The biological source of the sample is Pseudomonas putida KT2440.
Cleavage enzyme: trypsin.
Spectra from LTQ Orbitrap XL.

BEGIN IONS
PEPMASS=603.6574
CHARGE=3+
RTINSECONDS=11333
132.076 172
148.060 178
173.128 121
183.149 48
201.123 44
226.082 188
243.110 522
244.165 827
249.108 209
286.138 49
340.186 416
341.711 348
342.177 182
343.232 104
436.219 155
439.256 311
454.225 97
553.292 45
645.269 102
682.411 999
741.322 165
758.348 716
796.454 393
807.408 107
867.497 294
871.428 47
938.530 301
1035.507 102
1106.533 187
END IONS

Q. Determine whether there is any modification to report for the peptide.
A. None.

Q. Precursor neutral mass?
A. Evaluating 3 × (m/z − 1.00728) gives 1807.950 Da.

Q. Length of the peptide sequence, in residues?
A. Residue count: 17.

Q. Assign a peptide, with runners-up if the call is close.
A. NQVMDGLLAANPIEVPK
Assignment confidence: confident

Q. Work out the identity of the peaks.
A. 244.165 [y2], 343.232 [y3], 682.411 [y6], 341.711 [y6^2+], 796.454 [y7], 867.497 [y8], 938.530 [y9], 243.110 [b2], 342.177 [b3], 645.269 [b6], 758.348 [b7], 871.428 [b8], 226.082 [b2-NH3], 741.322 [b7-NH3], 286.138 [DGL internal], 340.186 [PIE internal], 439.256 [PIEV internal]

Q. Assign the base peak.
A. The peak at m/z 682.411 is the ion y6, which here means the last 6 residues (PIEVPK), charge 1+.

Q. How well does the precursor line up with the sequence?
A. The m/z calculates to 603.6573, so the error is +0.1 ppm.

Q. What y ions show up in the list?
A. y2, y3, y6, y7, y8 and y9.